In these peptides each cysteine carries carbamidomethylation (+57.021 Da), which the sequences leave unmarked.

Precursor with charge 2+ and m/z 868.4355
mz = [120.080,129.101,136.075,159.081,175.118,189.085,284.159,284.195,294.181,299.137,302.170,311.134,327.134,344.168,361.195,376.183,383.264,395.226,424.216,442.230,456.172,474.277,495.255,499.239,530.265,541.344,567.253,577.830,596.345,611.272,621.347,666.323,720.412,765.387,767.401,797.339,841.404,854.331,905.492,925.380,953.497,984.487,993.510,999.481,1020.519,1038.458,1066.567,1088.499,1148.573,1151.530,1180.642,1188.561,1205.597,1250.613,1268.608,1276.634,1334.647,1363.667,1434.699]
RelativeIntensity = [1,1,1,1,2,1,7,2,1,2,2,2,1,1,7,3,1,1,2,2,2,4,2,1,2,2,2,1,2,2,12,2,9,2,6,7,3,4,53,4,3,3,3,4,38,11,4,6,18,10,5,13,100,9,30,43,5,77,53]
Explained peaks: 175.118 -> y1 +R, 361.195 -> y2 +W, 474.277 -> y3 +I, 621.347 -> y4 +F, 720.412 -> y5 +V, 905.492 -> y7 +GQ, 1020.519 -> y8 +D, 1148.573 -> y9 +Q, 1205.597 -> y10 +G, 1276.634 -> y11 +A, 1363.667 -> y12 +S, 1434.699 -> y13 +A, 189.085 -> b2 +ST, 302.170 -> b3 +I, 344.168 -> y2-NH3, 1188.561 -> y10-NH3, 765.387 -> y14-H2O++, 284.159 -> b3-H2O, 442.230 -> b5-H2O, 120.080 -> immonium F
Assignment: STIASAGQDGQVFIWR
Posterior probability: 0.99
Modified residues: none
Theoretical neutral mass: 1734.8689 Da
Bond coverage: 13 of 15
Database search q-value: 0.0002
From protein: Protein transport protein SEC13 (PPAR00522_LOCUS17943, A0A7S0YNX3)
Position in protein: 228-243
Measured neutral mass: 1734.856 Da

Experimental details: Biological source: Polytomella sp. SAG 198.80. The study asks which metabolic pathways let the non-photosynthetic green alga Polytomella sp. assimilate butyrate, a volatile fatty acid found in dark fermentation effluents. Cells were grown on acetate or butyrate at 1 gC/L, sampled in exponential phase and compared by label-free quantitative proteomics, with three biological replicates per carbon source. The sample: strain: SAG 198.80; material: cells; medium: HAP medium with acetate (1 gC/L); time: exponential growth phase. Protein cleavage by trypsin. The mass spectrometer was Q Exactive HF.